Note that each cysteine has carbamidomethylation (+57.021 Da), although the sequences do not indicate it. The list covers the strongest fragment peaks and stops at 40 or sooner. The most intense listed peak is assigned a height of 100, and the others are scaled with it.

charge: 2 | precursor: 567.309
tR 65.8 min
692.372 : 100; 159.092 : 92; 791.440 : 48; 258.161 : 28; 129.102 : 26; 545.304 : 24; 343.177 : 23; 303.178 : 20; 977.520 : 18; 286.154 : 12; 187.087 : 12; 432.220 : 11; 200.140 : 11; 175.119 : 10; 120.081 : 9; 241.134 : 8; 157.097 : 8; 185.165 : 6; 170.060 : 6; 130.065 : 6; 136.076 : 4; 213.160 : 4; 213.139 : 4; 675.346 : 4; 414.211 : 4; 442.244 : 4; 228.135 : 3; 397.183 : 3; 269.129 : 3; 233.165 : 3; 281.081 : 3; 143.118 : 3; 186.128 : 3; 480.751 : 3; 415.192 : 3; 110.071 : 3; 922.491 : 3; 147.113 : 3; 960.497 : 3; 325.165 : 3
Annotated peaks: 120.081 = F immonium, 129.102 = a2, 157.097 = b2, 159.092 = W immonium, 175.119 = y1, 286.154 = y2-NH3, 303.178 = y2, 325.165 = b3-H2O, 343.177 = b3, 414.211 = y3-H2O, 415.192 = y3-NH3, 432.220 = y3, 442.244 = b4, 480.751 = y7-NH3++, 545.304 = y4, 675.346 = y5-NH3, 692.372 = y5, 791.440 = y6, 960.497 = y7-NH3, 977.520 = y7
Proposed peptide: GVWVFIEQR [0.99]
Modifications: none; Formula: C54H80N14O13; Cleavages seen: 7 of 8; Protein: 4Fe-4S dicluster domain-containing protein (GQ588_09500, A0A857DHM4); Organism: Dehalobacter restrictus; Precursor neutral mass: 1132.603 Da

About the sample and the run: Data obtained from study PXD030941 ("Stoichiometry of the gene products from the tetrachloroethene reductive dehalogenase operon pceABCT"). Material from Dehalobacter restrictus was analysed. The proteins were cleaved with trypsin. Acquisition: HCD on Orbitrap Exploris 480.